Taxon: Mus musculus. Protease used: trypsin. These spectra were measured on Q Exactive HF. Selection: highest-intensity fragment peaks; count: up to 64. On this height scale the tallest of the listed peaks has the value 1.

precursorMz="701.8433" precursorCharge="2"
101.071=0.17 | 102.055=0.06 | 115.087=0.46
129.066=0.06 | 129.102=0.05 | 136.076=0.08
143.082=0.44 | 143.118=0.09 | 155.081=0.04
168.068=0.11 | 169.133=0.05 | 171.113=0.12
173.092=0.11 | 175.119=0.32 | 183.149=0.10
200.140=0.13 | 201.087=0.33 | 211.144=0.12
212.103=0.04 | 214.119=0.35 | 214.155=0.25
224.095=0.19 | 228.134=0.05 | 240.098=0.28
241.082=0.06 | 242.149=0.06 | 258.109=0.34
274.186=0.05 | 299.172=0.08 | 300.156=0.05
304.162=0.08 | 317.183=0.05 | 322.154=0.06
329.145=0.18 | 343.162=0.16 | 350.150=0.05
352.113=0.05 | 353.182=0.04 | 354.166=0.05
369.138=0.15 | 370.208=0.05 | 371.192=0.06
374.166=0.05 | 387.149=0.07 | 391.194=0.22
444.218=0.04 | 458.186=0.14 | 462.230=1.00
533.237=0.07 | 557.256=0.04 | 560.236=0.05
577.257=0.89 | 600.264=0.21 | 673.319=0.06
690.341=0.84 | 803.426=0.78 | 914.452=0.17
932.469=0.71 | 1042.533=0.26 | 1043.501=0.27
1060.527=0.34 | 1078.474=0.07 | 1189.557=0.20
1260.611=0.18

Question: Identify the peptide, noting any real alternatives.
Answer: (carb)-VAEQELLDASER (prob. 0.90)

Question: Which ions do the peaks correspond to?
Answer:
Imm-Q	101.071
Imm-E	102.055
a1	115.087
b1	143.082
int AE-CO	173.092
y1	175.119
int AE	201.087
b2	214.119
int EQ-H2O	240.098
int EQ	258.109
int LDA	300.156
y2	304.162
int AEQ	329.145
b3	343.162
int QEL-H2O	353.182
int EQE-H2O	369.138
int QEL	371.192
y3-NH3	374.166
int EQE	387.149
y3	391.194
y4-H2O	444.218
int AEQE	458.186
y4	462.230
y5-NH3	560.236
y5	577.257
b5	600.264
y6-NH3	673.319
y6	690.341
y7	803.426
y8-H2O	914.452
y8	932.469
y9-NH3	1043.501
y9	1060.527
y11	1260.611

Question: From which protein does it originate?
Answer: Myosin-4 (Myh4, Q5SX39), residues 1705 to 1716.

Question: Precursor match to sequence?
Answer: The calculated m/z is 701.8441, so the error is -1.1 ppm.

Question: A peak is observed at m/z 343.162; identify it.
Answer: At m/z 343.162: b3, corresponding to the first 3 residues (VAE), charge 1+.

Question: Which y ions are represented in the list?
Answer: y1, y2, y3, y4, y5, y6, y7, y8, y9 and y11.